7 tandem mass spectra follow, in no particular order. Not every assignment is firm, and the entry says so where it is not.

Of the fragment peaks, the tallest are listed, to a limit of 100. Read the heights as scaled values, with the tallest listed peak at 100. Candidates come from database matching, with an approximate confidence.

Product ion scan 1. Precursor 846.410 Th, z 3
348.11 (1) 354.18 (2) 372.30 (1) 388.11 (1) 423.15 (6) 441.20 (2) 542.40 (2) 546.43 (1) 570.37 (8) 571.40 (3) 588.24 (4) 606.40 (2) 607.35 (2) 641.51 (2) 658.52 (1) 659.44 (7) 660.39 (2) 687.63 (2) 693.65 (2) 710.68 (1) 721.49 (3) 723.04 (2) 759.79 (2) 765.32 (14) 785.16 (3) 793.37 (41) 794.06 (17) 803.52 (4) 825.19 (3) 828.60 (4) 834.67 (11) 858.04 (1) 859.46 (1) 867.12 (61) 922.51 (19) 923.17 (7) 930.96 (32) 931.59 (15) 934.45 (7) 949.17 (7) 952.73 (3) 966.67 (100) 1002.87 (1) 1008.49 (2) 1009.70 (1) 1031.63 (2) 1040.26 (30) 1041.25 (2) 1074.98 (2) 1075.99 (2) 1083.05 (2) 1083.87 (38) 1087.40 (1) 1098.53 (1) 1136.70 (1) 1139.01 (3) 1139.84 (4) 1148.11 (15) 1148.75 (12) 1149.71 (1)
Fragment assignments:
966.67 y17++
867.12 y15++
793.37 y14++
1083.87 y19++
930.96 y16++
1040.26 y18++
1148.11 y20++
765.32 y13++
934.45 b8-H2O
659.44 b6-H2O
803.52 y21+++
588.24 b5-H2O
1139.01 y20-H2O++
354.18 b3-H2O
441.20 b4-H2O
660.39 b6-H2O 13C
Proposed peptide: ELESFAQFGSDLDEFTASK[+8.0142]LER[+10.0083] 99%
PTMs: a heavy SILAC label on K19 and a heavy SILAC label on R22 | From protein: ATP synthase subunit alpha (atpA, A6QIU9) | Position in protein: 391-412 | Organism: Staphylococcus aureus | Neutral mass: 2536.208 Da | Stretches of unproven order: S10-R22

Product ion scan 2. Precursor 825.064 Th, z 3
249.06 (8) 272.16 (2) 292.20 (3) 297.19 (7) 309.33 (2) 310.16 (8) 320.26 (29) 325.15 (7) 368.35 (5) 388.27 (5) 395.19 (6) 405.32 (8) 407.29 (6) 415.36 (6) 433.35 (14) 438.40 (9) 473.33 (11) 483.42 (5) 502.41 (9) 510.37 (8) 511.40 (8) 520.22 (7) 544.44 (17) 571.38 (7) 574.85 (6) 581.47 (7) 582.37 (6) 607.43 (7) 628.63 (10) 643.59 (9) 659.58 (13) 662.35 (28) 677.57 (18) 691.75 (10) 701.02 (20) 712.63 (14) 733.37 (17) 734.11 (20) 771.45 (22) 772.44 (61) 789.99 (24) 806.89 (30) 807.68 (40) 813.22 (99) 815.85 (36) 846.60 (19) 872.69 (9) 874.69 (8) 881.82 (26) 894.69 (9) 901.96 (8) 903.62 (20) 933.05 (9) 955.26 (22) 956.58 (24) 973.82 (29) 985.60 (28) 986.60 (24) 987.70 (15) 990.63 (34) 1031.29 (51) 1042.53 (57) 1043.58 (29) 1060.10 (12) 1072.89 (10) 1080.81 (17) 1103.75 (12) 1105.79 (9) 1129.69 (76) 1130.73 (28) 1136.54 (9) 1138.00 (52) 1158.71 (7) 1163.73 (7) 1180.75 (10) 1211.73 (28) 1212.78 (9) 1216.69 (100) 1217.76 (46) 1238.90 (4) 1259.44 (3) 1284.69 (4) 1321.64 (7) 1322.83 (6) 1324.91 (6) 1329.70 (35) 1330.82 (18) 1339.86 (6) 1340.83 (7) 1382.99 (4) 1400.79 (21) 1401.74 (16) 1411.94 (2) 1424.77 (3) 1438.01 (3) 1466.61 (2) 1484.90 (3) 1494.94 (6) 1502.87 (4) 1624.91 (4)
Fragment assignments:
813.22 y14++
1138.00 y20++
1031.29 y18++
990.63 y8
973.82 y17++
985.60 b10-H2O
881.82 y15++
903.62 y7
1080.81 y19++
733.37 b14-H2O++
1103.75 y9
502.41 b10++
510.37 b5-H2O
297.19 b3-NH3
574.85 b11-H2O++
395.19 b4-H2O
1624.91 y14
Proposed peptide: QANVDAIHPGYGFLSENEQFAR[+10.0083] 99%
PTMs: a heavy SILAC label on R22 | From protein: Pyruvate carboxylase (pycA, A0A0H3JRU9) | Position in protein: 75-96 | Organism: Staphylococcus aureus | Neutral mass: 2472.170 Da | Stretches of unproven order: Q1-A2, A6-I7, P9-G10, Y11-F13, E16-R22

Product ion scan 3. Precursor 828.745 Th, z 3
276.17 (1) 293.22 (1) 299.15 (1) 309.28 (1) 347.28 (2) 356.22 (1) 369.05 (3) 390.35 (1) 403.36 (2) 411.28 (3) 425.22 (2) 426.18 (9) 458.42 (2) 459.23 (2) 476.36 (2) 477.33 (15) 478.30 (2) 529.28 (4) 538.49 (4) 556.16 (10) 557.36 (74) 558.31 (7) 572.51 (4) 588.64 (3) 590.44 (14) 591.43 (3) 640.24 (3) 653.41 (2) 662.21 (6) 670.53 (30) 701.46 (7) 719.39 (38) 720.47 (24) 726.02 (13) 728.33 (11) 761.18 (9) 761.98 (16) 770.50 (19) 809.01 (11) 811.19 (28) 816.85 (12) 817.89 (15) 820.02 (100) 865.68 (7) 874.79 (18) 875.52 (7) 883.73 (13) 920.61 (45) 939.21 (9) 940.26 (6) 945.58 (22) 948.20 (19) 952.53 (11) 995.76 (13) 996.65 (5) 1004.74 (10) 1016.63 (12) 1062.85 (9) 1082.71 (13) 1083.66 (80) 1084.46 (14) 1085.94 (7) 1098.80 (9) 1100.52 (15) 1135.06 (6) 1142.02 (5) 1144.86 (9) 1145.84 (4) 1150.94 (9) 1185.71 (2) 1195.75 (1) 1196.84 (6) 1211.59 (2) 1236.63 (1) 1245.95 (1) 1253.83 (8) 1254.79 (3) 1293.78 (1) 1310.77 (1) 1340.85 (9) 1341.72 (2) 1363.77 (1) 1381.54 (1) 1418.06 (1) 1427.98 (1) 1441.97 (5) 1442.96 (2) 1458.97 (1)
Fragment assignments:
719.39 y5
670.53 b12++ or y17-H2O+++
945.58 y7
948.20 b17++
770.50 b14++
817.89 b15-H2O++
477.33 y3
590.44 y4
883.73 b16++
995.76 b18-H2O++
726.02 b13-H2O++
1016.63 y8
1004.74 b18++
556.16 b10++
939.21 b17-H2O++
1144.86 y9
1150.94 b20++
1085.94 b19++
701.46 y5-H2O
1135.06 y19++
1145.84 y9 13C
591.43 y4 13C
458.42 b4
1185.71 y20++
1211.59 b11
478.30 y3 13C
Proposed peptide: NTLEK[+8.0142]DGTENTEQALLEIYER[+10.0083] 99%
PTMs: a heavy SILAC label on K5 and a heavy SILAC label on R21 | From protein: DNA-directed RNA polymerase subunit beta (rpoB, A6QEJ4) | Position in protein: 219-239 | Organism: Staphylococcus aureus | Neutral mass: 2483.213 Da | Stretches of unproven order: L3-E4, K5-N10

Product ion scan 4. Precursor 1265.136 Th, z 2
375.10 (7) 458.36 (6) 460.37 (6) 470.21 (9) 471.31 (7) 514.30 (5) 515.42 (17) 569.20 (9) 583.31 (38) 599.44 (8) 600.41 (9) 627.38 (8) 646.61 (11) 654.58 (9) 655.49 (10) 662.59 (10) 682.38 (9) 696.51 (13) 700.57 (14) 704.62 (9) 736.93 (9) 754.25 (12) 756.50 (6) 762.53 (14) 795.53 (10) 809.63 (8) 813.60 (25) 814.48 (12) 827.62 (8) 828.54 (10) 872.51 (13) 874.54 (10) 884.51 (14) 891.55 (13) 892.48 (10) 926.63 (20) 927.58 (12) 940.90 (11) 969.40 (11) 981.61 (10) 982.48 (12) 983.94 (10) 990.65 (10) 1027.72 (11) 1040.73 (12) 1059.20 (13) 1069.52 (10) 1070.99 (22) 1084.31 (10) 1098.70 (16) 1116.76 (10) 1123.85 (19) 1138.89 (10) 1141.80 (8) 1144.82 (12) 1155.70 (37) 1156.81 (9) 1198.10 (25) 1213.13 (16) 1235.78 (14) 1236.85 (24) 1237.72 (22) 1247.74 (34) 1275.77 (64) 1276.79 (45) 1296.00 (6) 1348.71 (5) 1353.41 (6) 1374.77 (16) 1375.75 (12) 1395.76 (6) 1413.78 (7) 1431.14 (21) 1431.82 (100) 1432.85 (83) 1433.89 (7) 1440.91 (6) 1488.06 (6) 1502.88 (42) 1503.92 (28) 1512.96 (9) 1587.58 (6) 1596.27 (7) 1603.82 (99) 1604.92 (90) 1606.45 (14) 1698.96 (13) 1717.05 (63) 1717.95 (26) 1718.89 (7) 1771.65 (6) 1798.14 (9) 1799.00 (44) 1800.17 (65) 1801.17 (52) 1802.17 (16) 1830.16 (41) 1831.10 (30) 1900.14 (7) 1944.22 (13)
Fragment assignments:
1603.82 y13
1604.92 y13 13C
1275.77 y10
1717.05 y14
1276.79 y10 13C
1717.95 y14 13C
813.60 b7
926.63 b8
1698.96 y14-H2O
1040.73 b9
927.58 b8 13C
814.48 b7 13C
795.53 b7-H2O
569.20 y4
599.44 a5
627.38 b5
1141.80 b10
Proposed peptide: MLMHNGEINTIK[+8.0142]GNVNWM[+15.9949]R[+10.0083]AR[+10.0083] 40%
Neutral mass: 2528.257 Da

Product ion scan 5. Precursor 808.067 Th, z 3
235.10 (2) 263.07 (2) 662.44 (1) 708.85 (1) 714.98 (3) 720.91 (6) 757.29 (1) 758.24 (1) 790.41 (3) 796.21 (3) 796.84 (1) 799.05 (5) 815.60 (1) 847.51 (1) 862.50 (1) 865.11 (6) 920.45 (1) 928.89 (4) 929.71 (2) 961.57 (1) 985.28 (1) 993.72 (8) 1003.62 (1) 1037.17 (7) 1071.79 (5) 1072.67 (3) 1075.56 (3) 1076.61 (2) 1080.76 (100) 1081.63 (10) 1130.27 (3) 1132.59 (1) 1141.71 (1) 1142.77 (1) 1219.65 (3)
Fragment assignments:
1080.76 y18++
993.72 y16++
1037.17 y17++
865.11 y14++
720.91 y18+++
928.89 y15++
1130.27 y19++
Proposed peptide: YVSSEQVSEEEINHER[+10.0083]EVLK[+8.0142] 90%
PTMs: a heavy SILAC label on R16 and a heavy SILAC label on K20 | From protein: Elongation factor Ts (tsf, A6QGF7) | Position in protein: 192-211 | Organism: Staphylococcus aureus | Neutral mass: 2421.179 Da | Stretches of unproven order: V7-K20

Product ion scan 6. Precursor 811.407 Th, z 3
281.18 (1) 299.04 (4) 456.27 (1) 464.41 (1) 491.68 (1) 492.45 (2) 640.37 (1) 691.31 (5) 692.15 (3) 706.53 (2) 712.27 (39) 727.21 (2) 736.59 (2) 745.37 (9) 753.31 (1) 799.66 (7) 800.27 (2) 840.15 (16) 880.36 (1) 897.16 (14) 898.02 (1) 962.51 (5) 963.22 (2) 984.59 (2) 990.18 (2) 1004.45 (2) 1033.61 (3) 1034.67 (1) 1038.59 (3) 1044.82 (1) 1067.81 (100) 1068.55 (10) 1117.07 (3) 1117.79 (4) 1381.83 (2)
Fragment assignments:
1067.81 y20++
712.27 y20+++
840.15 y16++
897.16 y17++
745.37 y21+++
691.31 y13++
299.04 b3
1033.61 b10-H2O
1117.07 y21++
1038.59 y10
727.21 y14++
1034.67 b10-H2O 13C
640.37 b6
Proposed peptide: QAVPLMNPEAPFVGTGMEHVAAR[+10.0083] 99%
PTMs: a heavy SILAC label on R23 | From protein: DNA-directed RNA polymerase subunit beta (rpoB, A6QEJ4) | Position in protein: 645-667 | Organism: Staphylococcus aureus | Neutral mass: 2431.199 Da | Stretches of unproven order: Q1-A2, P4-M6, P8-E9, P11-V13, G14-R23

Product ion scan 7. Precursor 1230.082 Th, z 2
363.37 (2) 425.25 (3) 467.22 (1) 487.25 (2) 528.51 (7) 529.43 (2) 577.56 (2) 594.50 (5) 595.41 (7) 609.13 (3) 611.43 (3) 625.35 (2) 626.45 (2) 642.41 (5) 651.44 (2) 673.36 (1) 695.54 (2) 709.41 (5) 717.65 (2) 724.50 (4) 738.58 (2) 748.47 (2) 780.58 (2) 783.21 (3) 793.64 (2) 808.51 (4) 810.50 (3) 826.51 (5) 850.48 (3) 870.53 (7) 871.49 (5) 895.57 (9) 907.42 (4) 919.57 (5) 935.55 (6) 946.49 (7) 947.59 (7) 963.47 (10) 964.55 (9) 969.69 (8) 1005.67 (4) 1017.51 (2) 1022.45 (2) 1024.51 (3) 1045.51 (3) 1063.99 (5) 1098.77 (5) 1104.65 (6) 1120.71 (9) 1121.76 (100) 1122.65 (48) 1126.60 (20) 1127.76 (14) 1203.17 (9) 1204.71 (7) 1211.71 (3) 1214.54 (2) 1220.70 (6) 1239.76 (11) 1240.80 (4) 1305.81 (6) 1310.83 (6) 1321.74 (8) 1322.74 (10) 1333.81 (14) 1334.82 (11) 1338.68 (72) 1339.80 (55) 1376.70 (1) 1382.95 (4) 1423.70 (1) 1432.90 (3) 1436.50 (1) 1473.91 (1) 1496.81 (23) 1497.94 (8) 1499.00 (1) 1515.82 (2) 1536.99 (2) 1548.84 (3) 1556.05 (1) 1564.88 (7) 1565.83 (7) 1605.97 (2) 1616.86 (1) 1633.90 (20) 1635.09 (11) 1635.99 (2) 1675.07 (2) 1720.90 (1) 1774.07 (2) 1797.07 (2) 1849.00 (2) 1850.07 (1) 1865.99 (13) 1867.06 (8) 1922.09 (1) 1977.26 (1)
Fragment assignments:
1121.76 y9
1338.68 b10
1339.80 b10 13C
1122.65 y9 13C
1496.81 y12
1633.90 y13
1126.60 b8
1333.81 y11
1127.76 b8 13C
1865.99 b14
1239.76 b9
1635.09 y13 13C
1334.82 y11 13C
963.47 b7
895.57 y7
1321.74 b10-NH3
1867.06 b14 13C
1497.94 y12 13C
1565.83 b12 13C
1564.88 b12
946.49 b7-NH3
935.55 a7
1310.83 a10
1220.70 y10
594.50 y5
709.41 y6
826.51 b6
1240.80 b9 13C
1024.51 y8
1211.71 a9
1849.00 b14-NH3
1850.07 b14-NH3 13C
Proposed peptide: WFNTNYHYIVPEWDNVEPK[+8.0142] 99%
PTMs: a heavy SILAC label on K19 | From protein: 5-methyltetrahydropteroyltriglutamate--homocysteine methyltransferase (metE, A6QE38) | Position in protein: 113-131 | Organism: Staphylococcus aureus | Neutral mass: 2458.149 Da | Stretches of unproven order: W1-Y6, N15-K19

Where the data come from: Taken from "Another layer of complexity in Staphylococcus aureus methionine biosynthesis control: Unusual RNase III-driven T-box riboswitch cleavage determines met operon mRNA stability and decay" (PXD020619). The material is from Staphylococcus aureus subsp. aureus str. Newman. The digesting enzyme was trypsin. MS2 resolution: low (0.5 m/z tolerance).